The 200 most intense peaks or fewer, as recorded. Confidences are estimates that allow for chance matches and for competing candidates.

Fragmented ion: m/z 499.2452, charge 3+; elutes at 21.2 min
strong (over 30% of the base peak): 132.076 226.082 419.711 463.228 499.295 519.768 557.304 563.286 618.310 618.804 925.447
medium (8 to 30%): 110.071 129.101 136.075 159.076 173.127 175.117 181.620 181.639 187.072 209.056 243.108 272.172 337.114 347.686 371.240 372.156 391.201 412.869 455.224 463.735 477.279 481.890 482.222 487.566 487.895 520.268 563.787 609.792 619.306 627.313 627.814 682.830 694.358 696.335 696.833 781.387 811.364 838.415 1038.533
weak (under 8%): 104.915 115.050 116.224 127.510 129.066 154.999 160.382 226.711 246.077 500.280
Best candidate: NQQSLSGSHGEVPR - 99%
Molecular formula: C60H98N22O23 | Error: -2.5 ppm | Share of listed intensity explained: 64% | Measured neutral mass: 1494.714 Da | Residues whose order the peaks leave open: N1-Q2, G10-E11
Identified fragments: 110.071 imm H, 159.076 internal GE-CO, 175.117 y1, 187.072 internal GE, 226.082 b2-NH3, 243.108 b2, 272.172 y2, 347.686 y6²⁺, 371.240 y3, 391.201 y7²⁺, 419.711 y8²⁺, 463.228 y9²⁺, 519.768 y10²⁺, 520.268 y10²⁺ iso1, 557.304 y5, 563.286 y11²⁺, 563.787 y11²⁺ iso1, 618.310 y12-H2O²⁺, 618.804 y12-NH3²⁺, 619.306 y12-NH3²⁺ iso1, 627.313 y12²⁺, 627.814 y12²⁺ iso1, 682.830 y13-NH3²⁺, 694.358 y6, 781.387 y7, 838.415 y8, 925.447 y9, 1038.533 y10

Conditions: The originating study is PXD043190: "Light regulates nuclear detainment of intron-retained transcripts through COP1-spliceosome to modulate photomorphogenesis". Organism(s): Arabidopsis thaliana. The sample: genotype: DCS2 overexpression (YFP tag); treatment: immunoprecipitation bait DCS2 (YFP tag). Enzyme: trypsin. Data were collected with HCD fragmentation on Orbitrap Fusion.